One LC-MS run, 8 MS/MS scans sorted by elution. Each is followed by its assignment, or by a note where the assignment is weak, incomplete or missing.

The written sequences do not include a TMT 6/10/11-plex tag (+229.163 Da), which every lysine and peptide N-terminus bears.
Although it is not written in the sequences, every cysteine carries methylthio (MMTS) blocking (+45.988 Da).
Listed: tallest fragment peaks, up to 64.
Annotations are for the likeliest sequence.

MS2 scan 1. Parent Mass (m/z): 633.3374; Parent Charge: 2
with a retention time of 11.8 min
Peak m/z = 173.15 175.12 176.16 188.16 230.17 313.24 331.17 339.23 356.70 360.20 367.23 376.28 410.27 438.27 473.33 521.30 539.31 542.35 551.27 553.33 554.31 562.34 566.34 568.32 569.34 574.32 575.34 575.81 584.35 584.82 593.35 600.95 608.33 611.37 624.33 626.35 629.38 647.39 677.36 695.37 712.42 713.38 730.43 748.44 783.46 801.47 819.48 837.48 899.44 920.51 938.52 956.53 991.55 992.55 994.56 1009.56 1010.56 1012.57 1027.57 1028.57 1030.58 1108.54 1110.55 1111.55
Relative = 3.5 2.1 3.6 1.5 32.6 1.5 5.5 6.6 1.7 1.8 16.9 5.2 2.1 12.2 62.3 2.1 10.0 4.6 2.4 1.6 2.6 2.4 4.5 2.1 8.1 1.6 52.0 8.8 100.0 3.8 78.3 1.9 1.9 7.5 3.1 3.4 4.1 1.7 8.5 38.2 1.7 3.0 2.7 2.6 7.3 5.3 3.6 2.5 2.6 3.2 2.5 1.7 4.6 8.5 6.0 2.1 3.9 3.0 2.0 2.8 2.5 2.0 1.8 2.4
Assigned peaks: 376.28 [y1]; 473.33 [y2]; 899.44 [y6]; 367.23 [b1]; 438.27 [b2]; 539.31 [b3]; 626.35 [b4]; 542.35 [y3-98]; 629.38 [y4-98]; 730.43 [y5-98]; 801.47 [y6-98]; 521.30 [b3-18]; 608.33 [b4-18]; 695.37 [b5-98]; 339.23 [a1]; 410.27 [a2]; 584.35 [precursor-98^2+]; 624.33 [precursor-18^2+]; 230.17 [cleaved tag]
Putative IDs: {"HATSS(ph)PK": "99%"}
Monoisotopic mass: 1264.6582 Da | Share of listed intensity explained: 53% | Source protein: Adenylate cyclase type 9 (Adcy9, P51830) | Residues whose order the peaks leave open: none

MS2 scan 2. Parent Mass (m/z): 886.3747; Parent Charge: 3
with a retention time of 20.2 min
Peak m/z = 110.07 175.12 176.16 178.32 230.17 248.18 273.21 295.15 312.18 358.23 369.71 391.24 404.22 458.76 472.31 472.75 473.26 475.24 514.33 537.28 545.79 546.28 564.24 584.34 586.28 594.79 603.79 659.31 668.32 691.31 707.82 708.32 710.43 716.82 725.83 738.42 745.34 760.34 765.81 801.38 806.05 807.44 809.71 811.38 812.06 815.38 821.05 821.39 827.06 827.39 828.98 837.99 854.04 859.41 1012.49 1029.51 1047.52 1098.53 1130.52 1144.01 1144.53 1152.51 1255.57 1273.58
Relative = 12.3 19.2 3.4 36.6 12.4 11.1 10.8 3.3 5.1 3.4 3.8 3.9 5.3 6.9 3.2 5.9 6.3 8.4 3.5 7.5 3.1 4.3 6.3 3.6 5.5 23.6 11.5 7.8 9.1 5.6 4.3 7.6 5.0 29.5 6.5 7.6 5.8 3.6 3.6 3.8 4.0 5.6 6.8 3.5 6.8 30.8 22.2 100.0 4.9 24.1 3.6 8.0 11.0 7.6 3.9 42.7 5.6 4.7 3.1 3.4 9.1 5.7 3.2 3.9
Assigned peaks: 175.12 [y1]; 312.18 [y2]; 475.24 [y3]; 691.31 [y5]; 358.23 [b1]; 514.33 [b2]; 738.42 [b4]; 369.71 [b4^2+]; 765.81 [b10^2+]; 295.15 [y2-17]; 586.28 [y4-18]; 760.34 [y6-98]; 859.41 [y7-98]; 1029.51 [y9-98]; 1144.53 [y10-98]; 1273.58 [y11-98]; 584.34 [b3-17]; 807.44 [b5-98]; 404.22 [b5-98^2+]; 472.75 [b6-98^2+]; 537.28 [b7-98^2+]; 594.79 [b8-98^2+]; 659.31 [b9-98^2+]; 716.82 [b10-98^2+]; 745.34 [b11-98^2+]; 710.43 [a4]; 110.07 [immonium H]; 230.17 [cleaved tag]; 473.26 [b6-98^2+ iso1]
Putative IDs: {"QRSHS(ph)HEDEDGIVS(ph)SEYHR": "95%", "QRSHS(ph)HEDEDGIVSS(ph)EYHR": "5%"}
The peaks do not settle the modification site.
Monoisotopic mass: 2656.0907 Da | Share of listed intensity explained: 41% | Source protein: Histidine rich calcium binding protein (Hrc, G5E8J6) | Residues whose order the peaks leave open: S3-H4, S5-D10, G11-S14, S15-E16

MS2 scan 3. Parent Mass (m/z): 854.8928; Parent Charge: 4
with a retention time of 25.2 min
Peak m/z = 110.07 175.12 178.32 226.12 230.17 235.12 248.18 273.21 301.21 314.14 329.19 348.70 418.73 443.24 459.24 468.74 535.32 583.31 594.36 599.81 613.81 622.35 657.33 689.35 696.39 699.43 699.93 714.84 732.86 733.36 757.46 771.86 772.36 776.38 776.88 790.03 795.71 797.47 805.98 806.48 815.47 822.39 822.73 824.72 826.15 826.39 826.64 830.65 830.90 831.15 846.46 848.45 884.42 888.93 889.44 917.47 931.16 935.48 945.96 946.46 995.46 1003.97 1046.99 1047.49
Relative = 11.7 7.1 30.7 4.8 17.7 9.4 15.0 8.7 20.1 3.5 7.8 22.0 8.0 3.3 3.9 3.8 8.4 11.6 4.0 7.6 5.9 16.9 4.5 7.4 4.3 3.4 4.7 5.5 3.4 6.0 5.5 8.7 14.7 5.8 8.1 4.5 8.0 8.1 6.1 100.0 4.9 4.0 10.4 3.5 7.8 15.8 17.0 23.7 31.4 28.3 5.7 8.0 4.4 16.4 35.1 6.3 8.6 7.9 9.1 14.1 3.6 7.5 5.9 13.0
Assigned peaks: 175.12 [y1]; 329.19 [y3]; 443.24 [y4]; 696.39 [y6]; 348.70 [y6^2+]; 301.21 [b1]; 535.32 [b3]; 622.35 [b4]; 848.45 [b6]; 935.48 [b7]; 613.81 [b10^2+]; 657.33 [b11^2+]; 714.84 [b12^2+]; 771.86 [b13^2+]; 884.42 [b15^2+]; 418.73 [y8-98^2+]; 583.31 [y11-98^2+]; 689.35 [y13-98^2+]; 732.86 [y14-98^2+]; 776.38 [y15-98^2+]; 888.93 [y17-98^2+]; 945.96 [y18-98^2+]; 1046.99 [y20-98^2+]; 917.47 [b7-18]; 459.24 [b7-18^2+]; 273.21 [a1]; 594.36 [a4]; 314.14 [int SPE]; 110.07 [immonium H]; 230.17 [cleaved tag]; 733.36 [y14-98^2+ iso1]; 772.36 [b13^2+ iso1]; 776.88 [y15-98^2+ iso1]; 946.46 [y18-98^2+ iso1]; 1047.49 [y20-98^2+ iso1]
Putative IDs: {"APHSPESPGHSDNPQSSPDSLEAS(ph)PRNPGR": "98%"}
Monoisotopic mass: 3415.5381 Da | Share of listed intensity explained: 43% | Source protein: PGC-1 and ERR-induced regulator in muscle protein 1 (Perm1, Q149B8) | Residues whose order the peaks leave open: P2-H3, P5-E6, P8-H10, P14-Q15, S16-S24, P25-R26, P28-G29

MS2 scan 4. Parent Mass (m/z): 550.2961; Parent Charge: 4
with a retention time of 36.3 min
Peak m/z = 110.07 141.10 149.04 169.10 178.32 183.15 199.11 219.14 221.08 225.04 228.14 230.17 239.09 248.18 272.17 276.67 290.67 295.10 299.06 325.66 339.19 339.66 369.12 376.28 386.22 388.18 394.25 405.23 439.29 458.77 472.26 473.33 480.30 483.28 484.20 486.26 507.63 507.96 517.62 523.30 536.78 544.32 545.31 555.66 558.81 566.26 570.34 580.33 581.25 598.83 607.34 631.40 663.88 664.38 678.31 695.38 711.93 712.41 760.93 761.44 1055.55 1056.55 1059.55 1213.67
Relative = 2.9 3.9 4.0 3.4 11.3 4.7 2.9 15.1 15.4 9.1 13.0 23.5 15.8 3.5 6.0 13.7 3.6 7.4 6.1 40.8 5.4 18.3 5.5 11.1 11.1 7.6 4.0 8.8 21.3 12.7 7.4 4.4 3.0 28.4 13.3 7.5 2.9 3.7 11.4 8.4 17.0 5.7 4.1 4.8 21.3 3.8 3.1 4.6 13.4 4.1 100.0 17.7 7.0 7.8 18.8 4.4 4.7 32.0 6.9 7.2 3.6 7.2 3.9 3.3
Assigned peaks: 376.28 [y1]; 631.40 [y4]; 394.25 [y5^2+]; 458.77 [y6^2+]; 523.30 [y7^2+]; 558.81 [y8^2+]; 1213.67 [y9]; 607.34 [y9^2+]; 405.23 [y9^3+]; 663.88 [y10^2+]; 712.41 [y11^2+]; 760.93 [y12^2+]; 507.63 [y12^3+]; 484.20 [b2]; 581.25 [b3]; 678.31 [b4]; 598.83 [y9-17^2+]; 386.22 [b2-98]; 483.28 [b3-98]; 580.33 [b4-98]; 141.10 [int PA-28]; 169.10 [int PA]; 230.17 [cleaved tag]; 507.96 [y12^3+ iso1]; 664.38 [y10^2+ iso1]; 761.44 [y12^2+ iso1]
Putative IDs: {"SS(ph)PPPPLPAEERPGTK": "70%", "S(ph)SPPPPLPAEERPGTK": "25%"}
The peaks do not settle the modification site.
Source protein: Protein capicua homolog (Cic, Q924A2)

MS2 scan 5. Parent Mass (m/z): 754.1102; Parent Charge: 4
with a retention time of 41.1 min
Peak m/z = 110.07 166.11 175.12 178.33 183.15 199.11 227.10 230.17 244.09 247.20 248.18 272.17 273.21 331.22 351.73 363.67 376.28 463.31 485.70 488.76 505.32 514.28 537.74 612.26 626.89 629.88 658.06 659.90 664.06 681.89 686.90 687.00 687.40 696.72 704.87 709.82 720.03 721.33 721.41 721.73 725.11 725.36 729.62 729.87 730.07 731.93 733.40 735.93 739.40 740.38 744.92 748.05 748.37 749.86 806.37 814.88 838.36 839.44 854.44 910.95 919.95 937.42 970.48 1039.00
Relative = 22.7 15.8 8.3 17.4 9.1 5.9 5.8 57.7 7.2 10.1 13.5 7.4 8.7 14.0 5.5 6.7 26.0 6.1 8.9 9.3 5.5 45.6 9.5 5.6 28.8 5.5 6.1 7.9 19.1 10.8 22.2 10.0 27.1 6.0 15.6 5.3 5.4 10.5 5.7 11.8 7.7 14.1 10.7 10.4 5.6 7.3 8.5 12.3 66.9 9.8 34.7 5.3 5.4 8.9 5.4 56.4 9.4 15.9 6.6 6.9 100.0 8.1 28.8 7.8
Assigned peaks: 175.12 [y1]; 331.22 [y2]; 166.11 [y2^2+]; 709.82 [y12^2+]; 814.88 [y14^2+]; 919.95 [y16^2+]; 970.48 [y17^2+]; 1039.00 [y18^2+]; 612.26 [b3]; 838.36 [b5]; 937.42 [b6]; 537.74 [b7^2+]; 806.37 [y14-17^2+]; 910.95 [y16-18^2+]; 514.28 [b3-98]; 740.38 [b5-98]; 839.44 [b6-98]; 488.76 [b7-98^2+]; 729.62 [precursor-98^4+]; 749.86 [precursor-17^4+]; 199.11 [int TP]; 227.10 [int PE]; 244.09 [int EN]; 110.07 [immonium H]; 230.17 [cleaved tag]; 729.87 [precursor-98^4+ iso1]
Putative IDs: {"SNT(ph)PEVHTPLPISQSPENESNDRR": "50%", "S(ph)NTPEVHTPLPISQSPENESNDRR": "40%"}
The peaks do not settle the modification site.
Source protein: Histone-lysine N-methyltransferase 2A (Kmt2a, P55200)

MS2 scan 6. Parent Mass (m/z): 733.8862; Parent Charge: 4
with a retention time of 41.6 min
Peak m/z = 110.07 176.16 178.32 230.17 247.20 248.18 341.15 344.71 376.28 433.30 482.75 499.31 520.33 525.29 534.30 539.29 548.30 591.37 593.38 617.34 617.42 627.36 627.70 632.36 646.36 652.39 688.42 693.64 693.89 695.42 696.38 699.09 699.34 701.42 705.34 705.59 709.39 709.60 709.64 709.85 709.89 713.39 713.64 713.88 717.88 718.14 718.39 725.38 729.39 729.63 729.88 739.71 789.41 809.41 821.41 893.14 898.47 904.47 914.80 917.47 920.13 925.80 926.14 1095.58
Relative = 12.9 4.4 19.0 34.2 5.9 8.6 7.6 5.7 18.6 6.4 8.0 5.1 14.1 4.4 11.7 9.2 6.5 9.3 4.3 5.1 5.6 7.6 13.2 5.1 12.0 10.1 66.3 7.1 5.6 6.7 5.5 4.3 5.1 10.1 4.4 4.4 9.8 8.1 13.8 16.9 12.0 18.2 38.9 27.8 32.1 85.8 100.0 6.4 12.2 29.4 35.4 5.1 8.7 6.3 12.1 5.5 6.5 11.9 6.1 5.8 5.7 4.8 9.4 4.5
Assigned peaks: 376.28 [y1]; 433.30 [y2]; 520.33 [y3]; 591.37 [y4]; 688.42 [y5]; 344.71 [y5^2+]; 821.41 [y13^2+]; 1095.58 [b7]; 548.30 [b7^2+]; 646.36 [b9^2+]; 789.41 [y13-64^2+]; 482.75 [b6-18^2+]; 499.31 [b7-98^2+]; 539.29 [b7-18^2+]; 709.39 [precursor-98^4+]; 717.88 [precursor-64^4+]; 729.39 [precursor-18^4+]; 341.15 [int PQD]; 110.07 [immonium H]; 230.17 [cleaved tag]; 709.64 [precursor-98^4+ iso1]; 709.89 [precursor-98^4+ iso2]; 718.14 [precursor-64^4+ iso1]; 718.39 [precursor-64^4+ iso2]; 729.63 [precursor-18^4+ iso1]; 729.88 [precursor-18^4+ iso2]
Putative IDs: {"RRSVS(ph)SIPVPQDIM(ox)DTHPASGK": "45%", "RRSVSS(ph)IPVPQDIM(ox)DTHPASGK": "25%", "RRS(ph)VSSIPVPQDIM(ox)DTHPASGK": "20%"}
The peaks do not settle the modification site.
Source protein: Autophagy-related protein 16-1 (Atg16l1, Q8C0J2)

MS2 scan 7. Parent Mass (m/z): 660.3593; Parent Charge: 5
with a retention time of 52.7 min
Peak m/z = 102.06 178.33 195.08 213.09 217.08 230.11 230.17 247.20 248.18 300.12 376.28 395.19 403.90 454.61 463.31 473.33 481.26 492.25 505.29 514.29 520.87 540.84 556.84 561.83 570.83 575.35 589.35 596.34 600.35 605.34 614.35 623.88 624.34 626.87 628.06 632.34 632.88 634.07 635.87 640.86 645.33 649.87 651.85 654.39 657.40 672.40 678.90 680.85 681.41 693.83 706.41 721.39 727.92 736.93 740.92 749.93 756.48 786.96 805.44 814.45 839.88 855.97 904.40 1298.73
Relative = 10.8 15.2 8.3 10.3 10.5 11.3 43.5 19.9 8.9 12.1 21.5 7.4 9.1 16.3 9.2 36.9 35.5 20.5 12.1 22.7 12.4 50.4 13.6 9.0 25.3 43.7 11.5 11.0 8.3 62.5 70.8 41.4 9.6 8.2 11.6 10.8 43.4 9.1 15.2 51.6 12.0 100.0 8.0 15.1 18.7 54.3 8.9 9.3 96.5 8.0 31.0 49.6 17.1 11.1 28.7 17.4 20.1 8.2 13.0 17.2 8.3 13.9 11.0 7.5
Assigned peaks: 376.28 [y1]; 473.33 [y2]; 756.48 [y5]; 540.84 [y8^2+]; 624.34 [y9^2+]; 721.39 [y11^2+]; 481.26 [y11^3+]; 514.29 [b7^2+]; 570.83 [b8^2+]; 614.35 [b9^2+]; 1298.73 [b10]; 649.87 [b10^2+]; 706.41 [b11^2+]; 749.93 [b12^2+]; 814.45 [b13^2+]; 575.35 [y9-98^2+]; 623.88 [y10-98^2+]; 672.40 [y11-98^2+]; 786.96 [y13-98^2+]; 505.29 [b7-18^2+]; 561.83 [b8-18^2+]; 605.34 [b9-18^2+]; 640.86 [b10-18^2+]; 740.92 [b12-18^2+]; 805.44 [b13-18^2+]; 855.97 [b14-18^2+]; 217.08 [int ES]; 230.11 [int TQ]; 102.06 [immonium E]; 230.17 [cleaved tag]
Putative IDs: {"RLQESPSLSALSETQPPS(ph)PARPSVPK": "98%"}
Monoisotopic mass: 3296.7536 Da | Share of listed intensity explained: 64% | Source protein: Striated muscle-specific serine/threonine-protein kinase (Speg, Q62407) | Residues whose order the peaks leave open: R1-S7, T14-Q15, P19-R21, P22-V24

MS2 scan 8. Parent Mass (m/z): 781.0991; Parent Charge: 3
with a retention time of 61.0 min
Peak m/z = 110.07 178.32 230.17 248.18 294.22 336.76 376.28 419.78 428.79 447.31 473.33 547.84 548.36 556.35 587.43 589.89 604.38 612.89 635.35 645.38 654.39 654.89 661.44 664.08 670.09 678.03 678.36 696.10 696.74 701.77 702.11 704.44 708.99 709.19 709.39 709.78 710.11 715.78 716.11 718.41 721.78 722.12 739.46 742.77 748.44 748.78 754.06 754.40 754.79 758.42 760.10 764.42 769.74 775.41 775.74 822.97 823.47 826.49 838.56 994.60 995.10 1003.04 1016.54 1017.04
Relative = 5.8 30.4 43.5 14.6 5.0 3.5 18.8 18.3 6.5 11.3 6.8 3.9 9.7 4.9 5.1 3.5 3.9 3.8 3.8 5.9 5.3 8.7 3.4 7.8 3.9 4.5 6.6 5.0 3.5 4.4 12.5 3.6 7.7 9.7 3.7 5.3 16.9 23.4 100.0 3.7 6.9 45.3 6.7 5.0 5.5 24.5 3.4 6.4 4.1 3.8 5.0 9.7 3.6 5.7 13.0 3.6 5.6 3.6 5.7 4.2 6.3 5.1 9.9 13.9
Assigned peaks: 739.46 [y6]; 587.43 [b1]; 294.22 [b1^2+]; 718.41 [b9^2+]; 645.38 [y12-98^2+]; 428.79 [b4-98^2+]; 556.35 [b7-98^2+]; 612.89 [b8-98^2+]; 748.44 [precursor-98^3+]; 775.41 [precursor-17^3+]; 230.17 [cleaved tag]; 775.74 [precursor-17^3+ iso1]
Putative IDs: {"KLSS(ph)PTGLLS(ph)PTLRPR": "65%", "KLS(ph)SPTGLLS(ph)PTLRPR": "20%"}
The peaks do not settle the modification site.
Source protein: Myosin XVIIIb (Myo18b, E9PV66)

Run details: Sample source (organism): Mus musculus. Recorded for this sample: strain: C57BL/6J; material: quadriceps muscle; extract: TiO2 phosphopeptide enrichment (acetyl-lysine flow-through); sex: male; mixed groups: young, aged, aged + Corylin, pooled reference. Peptides were generated by digestion with trypsin. Recorded on Orbitrap Fusion Lumos.